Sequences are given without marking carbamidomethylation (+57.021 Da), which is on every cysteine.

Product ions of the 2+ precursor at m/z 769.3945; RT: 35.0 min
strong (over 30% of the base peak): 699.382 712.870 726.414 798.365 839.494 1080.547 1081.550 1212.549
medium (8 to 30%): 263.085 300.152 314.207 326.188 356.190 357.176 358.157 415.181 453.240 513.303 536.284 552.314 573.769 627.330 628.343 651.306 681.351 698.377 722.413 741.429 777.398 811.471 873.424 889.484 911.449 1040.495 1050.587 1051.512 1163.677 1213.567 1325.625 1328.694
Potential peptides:
1. VILGDELPKFYDE - 0.99
Modified residues: none; Calculated monoisotopic mass: 1536.7712 Da; Explained intensity: 26%; Backbone bonds with an ion: 6 of 12; Organism: Mus musculus; Order not fixed by the main ion series: V1-I2, G4-D5, P8-Y11, D12-E13
Annotation: 263.085: y2 | 798.365: y6 | 911.449: y7 | 1040.495: y8 | 1212.549: y10 | 1325.625: y11 | 627.330: b6 | 722.413: b7-H2O | 415.181: int LGDE | 536.284: int PKFY

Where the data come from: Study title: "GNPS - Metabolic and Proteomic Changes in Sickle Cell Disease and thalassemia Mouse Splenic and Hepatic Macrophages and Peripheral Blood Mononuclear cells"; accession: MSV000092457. In terms of species, the sample is from Mus musculus. The sample: material: spleen macrophages; health: beta-thalassemia; genotype: Hbbth3/+ (heterozygous beta1/beta2 globin deletion). The protease here was trypsin. Instrument | timsTOF Pro 2.